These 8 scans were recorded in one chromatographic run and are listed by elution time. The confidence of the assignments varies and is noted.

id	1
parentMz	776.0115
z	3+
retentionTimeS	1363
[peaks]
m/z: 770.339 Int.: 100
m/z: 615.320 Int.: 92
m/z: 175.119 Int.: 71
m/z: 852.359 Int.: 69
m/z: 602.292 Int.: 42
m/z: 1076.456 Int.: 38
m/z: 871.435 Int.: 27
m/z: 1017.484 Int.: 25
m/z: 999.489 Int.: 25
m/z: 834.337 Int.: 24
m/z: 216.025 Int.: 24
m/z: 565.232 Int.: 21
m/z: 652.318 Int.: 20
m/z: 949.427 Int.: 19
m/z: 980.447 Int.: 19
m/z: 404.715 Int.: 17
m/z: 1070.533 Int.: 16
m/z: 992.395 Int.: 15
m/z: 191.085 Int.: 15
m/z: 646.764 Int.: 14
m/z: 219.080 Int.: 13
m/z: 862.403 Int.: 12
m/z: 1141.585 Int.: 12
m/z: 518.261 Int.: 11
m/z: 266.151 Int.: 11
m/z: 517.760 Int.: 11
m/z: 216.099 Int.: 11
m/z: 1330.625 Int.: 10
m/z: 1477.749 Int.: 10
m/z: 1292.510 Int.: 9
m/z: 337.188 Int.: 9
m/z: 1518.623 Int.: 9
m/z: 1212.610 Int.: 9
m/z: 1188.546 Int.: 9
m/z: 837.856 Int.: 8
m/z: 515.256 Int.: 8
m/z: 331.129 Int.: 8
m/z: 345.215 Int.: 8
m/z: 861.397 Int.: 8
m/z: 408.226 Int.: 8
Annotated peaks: {"y(1)": 175.119, "y(5)": 515.256, "y(6)": 652.318, "y(7)²⁺": 404.715, "y(9)²⁺": 517.760, "b(2)": 219.080, "b(9)": 992.395, "b(10)²⁺": 565.232, "b(11)": 1292.510, "b(11)²⁺": 646.764, "b(13)": 1518.623, "b(14)²⁺": 837.856, "b(19)²⁺": 1076.456, "y(9)-NH3": 1017.484, "y(17)-NH3²⁺": 980.447, "b(6)-NH3²⁺": 331.129, "a(2)": 191.085, "p-NH3³⁺": 770.339, "y(9)²⁺ iso1": 518.261}
What it could be: {"SMMGDREGQHYPERHGGPER": "probable, 90%"}
Modifications: none
Monoisotopic mass: 2325.0127 Da
Mass error: -0.0 ppm
Share of listed intensity explained: 49%
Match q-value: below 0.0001
Taxon: Mus musculus
Precursor neutral mass: 2325.013 Da

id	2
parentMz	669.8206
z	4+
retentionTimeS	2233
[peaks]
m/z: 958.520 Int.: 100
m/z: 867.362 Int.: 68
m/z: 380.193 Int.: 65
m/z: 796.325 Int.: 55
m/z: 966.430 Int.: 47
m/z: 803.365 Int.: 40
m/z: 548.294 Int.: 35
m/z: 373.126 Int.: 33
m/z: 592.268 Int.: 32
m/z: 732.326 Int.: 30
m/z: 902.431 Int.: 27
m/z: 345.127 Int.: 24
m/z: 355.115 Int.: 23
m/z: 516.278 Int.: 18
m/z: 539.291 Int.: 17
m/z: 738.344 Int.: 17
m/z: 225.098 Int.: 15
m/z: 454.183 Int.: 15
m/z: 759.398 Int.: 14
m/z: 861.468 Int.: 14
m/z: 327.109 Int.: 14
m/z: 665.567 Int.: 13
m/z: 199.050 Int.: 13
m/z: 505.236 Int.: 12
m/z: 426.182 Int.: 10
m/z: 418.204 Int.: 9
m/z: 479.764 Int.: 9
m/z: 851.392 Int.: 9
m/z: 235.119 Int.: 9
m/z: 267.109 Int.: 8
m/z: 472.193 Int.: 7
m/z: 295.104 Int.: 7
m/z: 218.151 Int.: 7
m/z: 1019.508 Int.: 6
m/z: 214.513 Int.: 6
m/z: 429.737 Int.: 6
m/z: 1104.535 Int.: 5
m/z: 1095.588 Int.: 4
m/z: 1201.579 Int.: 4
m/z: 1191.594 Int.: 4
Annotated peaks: {"y(2)": 218.151, "y(6)": 516.278, "y(8)": 759.398, "y(9)²⁺": 429.737, "y(11)": 1104.535, "y(12)": 1201.579, "b(2)": 225.098, "b(12)²⁺": 738.344, "p-NH3⁴⁺": 665.567}
What it could be: {"HSYFEKPKVDDEPMDVDKGPGSAK": "probable, 90%"}
Modifications: none
Monoisotopic mass: 2675.2537 Da
Mass error: -0.2 ppm
Share of listed intensity explained: 12%
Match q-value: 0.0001
Taxon: Mus musculus
Precursor neutral mass: 2675.253 Da
Another precursor seems to contribute: IEHPGLSIGDTAK [z=2] - b(3) 380.193, y(9) 861.468, y(10) 958.520, b(12) 1191.594

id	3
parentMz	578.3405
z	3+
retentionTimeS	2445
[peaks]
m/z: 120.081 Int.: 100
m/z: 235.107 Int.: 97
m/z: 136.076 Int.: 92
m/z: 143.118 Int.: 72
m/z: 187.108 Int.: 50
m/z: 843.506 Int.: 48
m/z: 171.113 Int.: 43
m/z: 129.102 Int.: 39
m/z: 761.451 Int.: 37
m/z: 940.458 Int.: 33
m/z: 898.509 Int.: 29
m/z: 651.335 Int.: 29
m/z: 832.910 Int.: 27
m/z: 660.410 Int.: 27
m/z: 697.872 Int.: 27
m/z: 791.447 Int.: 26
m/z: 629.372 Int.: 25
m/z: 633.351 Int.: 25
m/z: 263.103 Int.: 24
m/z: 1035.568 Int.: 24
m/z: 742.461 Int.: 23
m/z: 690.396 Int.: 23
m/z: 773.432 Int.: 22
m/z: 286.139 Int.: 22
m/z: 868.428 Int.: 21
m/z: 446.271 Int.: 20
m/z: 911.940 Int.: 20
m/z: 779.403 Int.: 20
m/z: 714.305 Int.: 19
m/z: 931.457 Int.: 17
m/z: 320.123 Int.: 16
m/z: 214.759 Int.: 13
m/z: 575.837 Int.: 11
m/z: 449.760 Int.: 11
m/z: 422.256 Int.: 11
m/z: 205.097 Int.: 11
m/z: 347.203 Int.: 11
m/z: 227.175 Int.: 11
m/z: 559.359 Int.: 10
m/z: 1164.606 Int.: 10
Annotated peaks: {"y(5)": 629.372, "y(6)": 742.461, "y(7)": 843.506, "y(7)²⁺": 422.256, "b(6)": 690.396, "b(7)": 791.447, "y(1)-H2O": 129.102, "b(7)-H2O": 773.432, "imm(Y)": 136.076}
What it could be: {"IRGSYLTVTLQRPTK": "probable, 90%"}
Modifications: none
Monoisotopic mass: 1731.9996 Da
Mass error: +0.1 ppm
Share of listed intensity explained: 26%
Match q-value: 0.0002
Taxon: Mus musculus
Precursor neutral mass: 1732.000 Da
Another precursor seems to contribute: VADFGSATFDHEHHTTIVATR [z=4] - b(2) 171.113, b(3) 286.139, y(3) 347.203, y(4) 446.271, y(5) 559.359, y(6) 660.410, y(7) 761.451, y(8) 898.509, y(9) 1035.568

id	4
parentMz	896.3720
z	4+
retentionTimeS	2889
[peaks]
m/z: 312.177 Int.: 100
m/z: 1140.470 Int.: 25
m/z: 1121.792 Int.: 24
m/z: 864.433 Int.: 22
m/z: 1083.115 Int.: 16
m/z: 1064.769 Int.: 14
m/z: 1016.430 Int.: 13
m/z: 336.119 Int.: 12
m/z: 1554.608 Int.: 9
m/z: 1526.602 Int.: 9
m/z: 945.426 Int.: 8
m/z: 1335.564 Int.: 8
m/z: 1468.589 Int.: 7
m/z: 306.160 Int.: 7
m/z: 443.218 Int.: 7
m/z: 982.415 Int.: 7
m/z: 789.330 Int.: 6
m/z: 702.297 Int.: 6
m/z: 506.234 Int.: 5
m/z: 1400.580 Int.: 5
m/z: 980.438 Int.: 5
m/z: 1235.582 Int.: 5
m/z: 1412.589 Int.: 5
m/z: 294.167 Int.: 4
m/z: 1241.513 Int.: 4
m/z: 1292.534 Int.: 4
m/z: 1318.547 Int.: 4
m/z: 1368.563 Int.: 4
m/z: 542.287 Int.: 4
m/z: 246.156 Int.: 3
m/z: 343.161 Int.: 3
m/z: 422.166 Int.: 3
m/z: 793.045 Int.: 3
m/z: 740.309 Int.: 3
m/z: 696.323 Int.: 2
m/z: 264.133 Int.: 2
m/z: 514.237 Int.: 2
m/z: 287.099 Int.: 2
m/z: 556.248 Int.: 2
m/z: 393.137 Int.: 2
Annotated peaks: {"y(2)": 306.160, "y(3)": 443.218, "y(4)": 542.287, "b(3)": 343.161, "y(10)-NH3²⁺": 556.248}
What it could be: {"DLNYCFSGM[Oxidation]SDHRYGDGGSTFQSTTGHCVHMR": "possible, 60%"}
Precursor neutral mass: 3581.459 Da

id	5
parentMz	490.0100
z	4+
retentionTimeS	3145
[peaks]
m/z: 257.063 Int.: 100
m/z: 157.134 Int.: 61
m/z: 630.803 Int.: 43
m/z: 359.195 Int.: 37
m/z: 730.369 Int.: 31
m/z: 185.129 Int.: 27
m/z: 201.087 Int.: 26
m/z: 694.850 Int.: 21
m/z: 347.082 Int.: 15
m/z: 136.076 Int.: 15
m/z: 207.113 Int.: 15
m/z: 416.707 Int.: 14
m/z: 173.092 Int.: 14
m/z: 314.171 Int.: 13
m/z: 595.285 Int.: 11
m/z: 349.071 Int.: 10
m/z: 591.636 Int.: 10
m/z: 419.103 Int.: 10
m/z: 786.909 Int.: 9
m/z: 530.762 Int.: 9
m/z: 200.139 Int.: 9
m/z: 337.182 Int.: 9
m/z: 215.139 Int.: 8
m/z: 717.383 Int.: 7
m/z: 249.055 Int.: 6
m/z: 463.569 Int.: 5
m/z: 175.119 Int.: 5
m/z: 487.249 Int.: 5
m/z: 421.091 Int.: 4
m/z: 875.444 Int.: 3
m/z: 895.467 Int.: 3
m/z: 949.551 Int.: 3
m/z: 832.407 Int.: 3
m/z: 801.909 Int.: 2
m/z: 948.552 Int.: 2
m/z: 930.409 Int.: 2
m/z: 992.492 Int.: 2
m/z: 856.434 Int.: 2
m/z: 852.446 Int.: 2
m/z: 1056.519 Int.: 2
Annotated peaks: {"y(1)": 175.119, "y(6)": 717.383, "y(6)²⁺": 359.195, "y(7)": 832.407, "y(7)²⁺": 416.707, "y(9)²⁺": 530.762, "y(10)²⁺": 595.285, "y(11)²⁺": 630.803, "y(12)²⁺": 694.850, "y(12)³⁺": 463.569, "y(13)²⁺": 730.369, "y(13)³⁺": 487.249, "y(14)²⁺": 786.909, "y(16)³⁺": 591.636, "b(2)": 185.129, "y(8)-NH3": 930.409, "a(2)": 157.134, "internal AE-CO": 173.092, "internal AK": 200.139, "internal AE": 201.087, "internal LAE": 314.171}
What it could be: {"ALAEIAKAELDDTPMRGR": "confident, 98%"}
Modifications: none
Monoisotopic mass: 1956.0099 Da
Mass error: +0.5 ppm
Share of listed intensity explained: 63%
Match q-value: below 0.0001
Taxon: Mus musculus
Precursor neutral mass: 1956.011 Da

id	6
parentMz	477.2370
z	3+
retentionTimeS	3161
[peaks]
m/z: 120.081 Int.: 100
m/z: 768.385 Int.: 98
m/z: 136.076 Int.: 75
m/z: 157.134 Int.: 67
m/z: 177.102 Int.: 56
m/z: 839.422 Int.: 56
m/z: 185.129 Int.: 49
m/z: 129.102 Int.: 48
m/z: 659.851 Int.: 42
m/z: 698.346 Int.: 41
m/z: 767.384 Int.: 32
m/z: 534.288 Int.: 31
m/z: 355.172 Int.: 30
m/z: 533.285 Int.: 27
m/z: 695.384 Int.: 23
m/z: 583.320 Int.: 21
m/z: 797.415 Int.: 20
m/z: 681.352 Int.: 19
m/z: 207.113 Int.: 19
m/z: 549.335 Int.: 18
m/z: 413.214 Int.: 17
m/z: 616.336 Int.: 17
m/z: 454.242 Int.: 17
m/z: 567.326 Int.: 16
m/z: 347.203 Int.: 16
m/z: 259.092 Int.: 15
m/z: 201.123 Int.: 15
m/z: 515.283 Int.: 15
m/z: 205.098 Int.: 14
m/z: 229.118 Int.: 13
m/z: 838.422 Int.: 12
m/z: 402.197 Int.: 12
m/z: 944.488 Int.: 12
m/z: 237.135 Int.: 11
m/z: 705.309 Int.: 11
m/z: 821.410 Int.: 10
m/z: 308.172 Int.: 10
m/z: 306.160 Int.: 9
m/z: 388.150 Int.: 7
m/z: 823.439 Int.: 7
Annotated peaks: {"y(3)": 413.214, "y(3)²⁺": 207.113, "y(5)": 583.320, "y(6)": 698.346, "y(7)": 797.415, "y(8)": 944.488, "y(1)-H2O": 129.102, "internal GLH": 308.172, "imm(F)": 120.081}
What it could be: {"AGVEEFVDGLHEK": "probable, 90%"}
Modifications: none
Monoisotopic mass: 1428.6885 Da
Mass error: +0.5 ppm
Share of listed intensity explained: 25%
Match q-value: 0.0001
Taxon: Mus musculus
Precursor neutral mass: 1428.689 Da
Another precursor seems to contribute: IASFWATR [z=2] - b(2) 185.129, y(3) 347.203, y(4) 533.285, y(6) 767.384, y(7) 838.422

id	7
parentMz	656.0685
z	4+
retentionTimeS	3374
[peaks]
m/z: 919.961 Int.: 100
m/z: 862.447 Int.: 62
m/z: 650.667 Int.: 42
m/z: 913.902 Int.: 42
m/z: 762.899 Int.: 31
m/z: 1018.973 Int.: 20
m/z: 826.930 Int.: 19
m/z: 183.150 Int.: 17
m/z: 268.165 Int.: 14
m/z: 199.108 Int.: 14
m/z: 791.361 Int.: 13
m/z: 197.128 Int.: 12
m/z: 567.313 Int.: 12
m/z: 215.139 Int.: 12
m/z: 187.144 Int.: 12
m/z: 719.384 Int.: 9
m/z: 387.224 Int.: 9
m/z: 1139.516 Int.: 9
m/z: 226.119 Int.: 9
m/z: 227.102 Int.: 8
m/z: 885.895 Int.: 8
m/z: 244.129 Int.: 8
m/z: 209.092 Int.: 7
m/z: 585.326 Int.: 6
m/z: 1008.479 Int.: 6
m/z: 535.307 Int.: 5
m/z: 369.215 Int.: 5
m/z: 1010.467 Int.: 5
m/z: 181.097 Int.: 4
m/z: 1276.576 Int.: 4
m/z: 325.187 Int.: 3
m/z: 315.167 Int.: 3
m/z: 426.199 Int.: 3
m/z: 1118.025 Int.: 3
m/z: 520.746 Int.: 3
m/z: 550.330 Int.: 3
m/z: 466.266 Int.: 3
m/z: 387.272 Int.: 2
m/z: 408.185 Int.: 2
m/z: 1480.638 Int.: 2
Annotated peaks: {"y(4)": 535.307, "y(8)": 1008.479, "y(9)": 1139.516, "y(10)": 1276.576, "y(10)³⁺": 426.199, "y(13)²⁺": 791.361, "y(16)²⁺": 913.902, "y(18)²⁺": 1018.973, "y(20)²⁺": 1118.025, "b(2)": 215.139, "b(4)": 387.224, "b(6)": 585.326, "y(3)-H2O²⁺": 181.097, "y(18)-NH3²⁺": 1010.467, "b(2)-H2O": 197.128, "b(3)-H2O": 268.165, "b(4)-H2O": 369.215, "b(5)-H2O": 466.266, "b(6)-H2O": 567.313, "a(2)": 187.144, "internal PLGG": 325.187}
What it could be: {"LTATPTPLGGMTGFHMQTEDRTMK": "probable, 90%"}
Modifications: none
Monoisotopic mass: 2620.2448 Da
Mass error: +0.0 ppm
Share of listed intensity explained: 37%
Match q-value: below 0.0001
Taxon: Mus musculus
Precursor neutral mass: 2620.245 Da

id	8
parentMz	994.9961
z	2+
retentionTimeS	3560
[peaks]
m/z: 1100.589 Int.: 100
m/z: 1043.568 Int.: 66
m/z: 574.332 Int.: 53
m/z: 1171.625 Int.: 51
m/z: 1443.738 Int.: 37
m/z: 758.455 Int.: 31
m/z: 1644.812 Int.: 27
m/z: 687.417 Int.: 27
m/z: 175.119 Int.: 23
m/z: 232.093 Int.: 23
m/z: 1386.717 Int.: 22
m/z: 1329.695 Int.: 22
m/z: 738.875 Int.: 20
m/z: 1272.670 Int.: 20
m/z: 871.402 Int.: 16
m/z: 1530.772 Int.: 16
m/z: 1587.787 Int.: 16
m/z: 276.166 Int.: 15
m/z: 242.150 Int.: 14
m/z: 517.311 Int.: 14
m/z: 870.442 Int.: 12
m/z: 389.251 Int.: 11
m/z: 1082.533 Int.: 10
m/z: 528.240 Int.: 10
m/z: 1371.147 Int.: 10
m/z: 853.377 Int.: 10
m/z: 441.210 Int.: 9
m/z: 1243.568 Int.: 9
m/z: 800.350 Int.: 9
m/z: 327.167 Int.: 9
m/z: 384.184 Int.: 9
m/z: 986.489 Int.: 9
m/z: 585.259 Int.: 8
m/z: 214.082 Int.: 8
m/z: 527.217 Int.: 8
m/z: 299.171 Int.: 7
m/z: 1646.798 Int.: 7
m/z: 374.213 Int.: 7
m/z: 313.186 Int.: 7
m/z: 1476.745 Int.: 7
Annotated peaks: {"y(1)": 175.119, "y(2)": 276.166, "y(3)": 389.251, "y(5)": 517.311, "y(6)": 574.332, "y(7)": 687.417, "y(8)": 758.455, "y(11)": 1043.568, "y(12)": 1100.589, "y(13)": 1171.625, "y(14)": 1272.670, "y(15)": 1329.695, "y(16)": 1386.717, "y(17)": 1443.738, "y(18)": 1530.772, "y(19)": 1587.787, "y(20)": 1644.812, "b(3)": 232.093, "y(21)-H2O²⁺": 870.442, "b(3)-H2O": 214.082, "b(4)-H2O": 327.167, "b(5)-H2O": 384.184, "b(6)-H2O": 441.210, "b(7)-H2O": 528.240, "b(8)-H2O": 585.259, "b(11)-H2O": 800.350, "p-NH3²⁺": 986.489, "internal ALG": 242.150, "internal ALGG": 299.171}
What it could be: {"SGSLGGSGGGTAGPGMALGGALTR": "confident, 99%"}
Modifications: none
Monoisotopic mass: 1987.9745 Da
Mass error: +1.6 ppm
Share of listed intensity explained: 86%
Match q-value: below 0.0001
Taxon: Mus musculus
Precursor neutral mass: 1987.978 Da

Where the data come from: Taxonomy: Mus musculus. Sample conditions: material: nuclear extract; extract: GFP-trap immunoprecipitate. The proteins were cleaved with trypsin. Acquisition: HCD on Q Exactive HF-X.